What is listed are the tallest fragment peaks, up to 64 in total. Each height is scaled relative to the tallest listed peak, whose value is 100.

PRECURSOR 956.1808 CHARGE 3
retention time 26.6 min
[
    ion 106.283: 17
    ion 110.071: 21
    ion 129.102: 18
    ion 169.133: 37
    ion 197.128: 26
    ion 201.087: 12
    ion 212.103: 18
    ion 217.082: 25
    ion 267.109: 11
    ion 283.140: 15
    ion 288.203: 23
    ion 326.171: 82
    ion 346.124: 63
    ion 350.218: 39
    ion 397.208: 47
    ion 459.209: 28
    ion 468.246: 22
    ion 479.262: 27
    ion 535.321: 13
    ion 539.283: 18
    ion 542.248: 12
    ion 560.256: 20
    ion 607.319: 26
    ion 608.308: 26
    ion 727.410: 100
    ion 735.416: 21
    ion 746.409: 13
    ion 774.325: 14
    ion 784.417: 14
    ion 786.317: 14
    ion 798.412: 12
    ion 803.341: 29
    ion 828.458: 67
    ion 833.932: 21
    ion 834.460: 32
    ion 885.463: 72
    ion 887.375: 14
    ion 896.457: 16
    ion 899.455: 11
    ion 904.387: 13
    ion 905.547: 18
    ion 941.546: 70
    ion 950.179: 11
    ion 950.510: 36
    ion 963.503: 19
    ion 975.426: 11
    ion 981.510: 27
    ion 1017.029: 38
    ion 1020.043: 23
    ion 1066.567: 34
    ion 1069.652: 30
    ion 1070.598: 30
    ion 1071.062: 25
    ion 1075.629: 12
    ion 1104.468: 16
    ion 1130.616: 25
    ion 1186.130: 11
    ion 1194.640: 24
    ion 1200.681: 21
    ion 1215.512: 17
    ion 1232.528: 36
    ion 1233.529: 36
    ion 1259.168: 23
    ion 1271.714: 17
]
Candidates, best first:
  IVHEQKVAGLGNEGYAMKLTPGGVELR (0.99)
PTMs: none | Formula: C126H208N36O38S | Intensity explained: 53% | Bond coverage: 16 of 26 | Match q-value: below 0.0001 | Stretches of unproven order: I1-V2, G9-L10, G11-E13, G14-Y15, P21-E25, L26-R27
Interpreted peaks: 727.410 = y7+, 885.463 = y25+++, 941.546 = y9+, 828.458 = y8+, 350.218 = b3+, 1017.029 = y20++, 950.510 = p-NH3+++, 1066.567 = y21++, 981.510 = y19++, 479.262 = b4+, 607.319 = b5+, 1130.616 = y22++, 1194.640 = y23++, 288.203 = y2+, 1020.043 = b19++, 1259.168 = y24++, 833.932 = b16++, 735.416 = b6+, 1200.681 = y11+, 110.071 = H immonium, 963.503 = b18++, 212.103 = internal-PGG, 1271.714 = y12+, 896.457 = y17++, 535.321 = y10++, 746.409 = y14++, 798.412 = b15++, 1075.629 = b10+, 950.179 = p-H2O+++, 267.109 = internal-HE, 1186.130 = y23-NH3++, 899.455 = b17++

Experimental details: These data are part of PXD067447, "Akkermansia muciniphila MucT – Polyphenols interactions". The sample derives from Akkermansia muciniphila ATCC BAA-835. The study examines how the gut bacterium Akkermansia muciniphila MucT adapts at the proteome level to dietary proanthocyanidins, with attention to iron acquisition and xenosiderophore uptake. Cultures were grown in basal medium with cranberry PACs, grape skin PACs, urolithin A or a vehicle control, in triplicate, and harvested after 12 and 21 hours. The sample: strain: MucT (ATCC BAA-835); material: cells; medium: basal medium; treatment: vehicle control; time: 21 h. The sample was digested using trypsin. How were the spectra acquired? On Orbitrap Exploris 480, using HCD.